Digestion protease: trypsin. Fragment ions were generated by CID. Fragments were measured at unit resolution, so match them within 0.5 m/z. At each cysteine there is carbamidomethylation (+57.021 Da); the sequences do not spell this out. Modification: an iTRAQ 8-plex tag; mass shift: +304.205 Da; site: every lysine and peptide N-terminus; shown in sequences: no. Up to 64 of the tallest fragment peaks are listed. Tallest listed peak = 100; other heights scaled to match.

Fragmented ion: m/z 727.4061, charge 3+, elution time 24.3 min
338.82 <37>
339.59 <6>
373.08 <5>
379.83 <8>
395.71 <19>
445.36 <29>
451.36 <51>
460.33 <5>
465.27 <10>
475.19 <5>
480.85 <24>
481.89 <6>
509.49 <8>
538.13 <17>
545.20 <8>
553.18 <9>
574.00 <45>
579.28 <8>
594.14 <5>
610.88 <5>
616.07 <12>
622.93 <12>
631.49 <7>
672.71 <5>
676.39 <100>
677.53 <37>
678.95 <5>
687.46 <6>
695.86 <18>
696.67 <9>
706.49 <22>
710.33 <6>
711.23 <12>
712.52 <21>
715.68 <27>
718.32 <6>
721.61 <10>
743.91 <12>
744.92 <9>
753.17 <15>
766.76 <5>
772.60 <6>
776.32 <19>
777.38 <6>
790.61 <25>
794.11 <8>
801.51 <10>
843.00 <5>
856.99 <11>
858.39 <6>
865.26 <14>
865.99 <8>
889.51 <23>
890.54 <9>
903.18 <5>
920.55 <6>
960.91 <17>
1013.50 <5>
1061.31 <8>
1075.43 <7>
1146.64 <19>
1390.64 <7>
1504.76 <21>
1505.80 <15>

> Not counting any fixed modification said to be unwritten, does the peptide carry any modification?
Nope.

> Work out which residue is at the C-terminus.
K, lysine.

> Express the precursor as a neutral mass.
2179.196 Da; that is (m/z − 1.00728) times 3.

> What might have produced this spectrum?
AVTSIIADADENPQK
ID confidence: 0.99

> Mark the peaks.
338.82 -> y3 2+ | 395.71 -> y4 2+ | 445.36 -> b6 2+ | 451.36 -> y1 | 460.33 -> y5 2+ | 475.19 -> b2 | 480.85 -> b7 2+ | 538.13 -> b8 2+ | 553.18 -> y7 2+ | 574.00 -> b9 2+ | 579.28 -> y2 | 610.88 -> y8 2+ | 631.49 -> b10 2+ | 676.39 -> y3 | 677.53 -> y3 isotope | 695.86 -> b11 2+ | 721.61 -> parent-H2O 3+ | 743.91 -> b12-H2O 2+ | 753.17 -> b12 2+ | 776.32 -> b5 | 777.38 -> b5 isotope | 794.11 -> y12-H2O 2+ | 801.51 -> b13 2+ | 865.26 -> b14 2+ | 889.51 -> b6 | 890.54 -> b6 isotope | 903.18 -> y14 2+ | 1146.64 -> b9 | 1390.64 -> b11 | 1504.76 -> b12 | 1505.80 -> b12 isotope

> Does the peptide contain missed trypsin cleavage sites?
No site was missed.

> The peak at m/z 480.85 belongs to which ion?
m/z 480.85, ion b7 2+, the first 7 residues (AVTSIIA), charge 2+.

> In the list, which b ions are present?
b2, b5, b6, b7, b8, b9, b10, b11, b12, b13 and b14.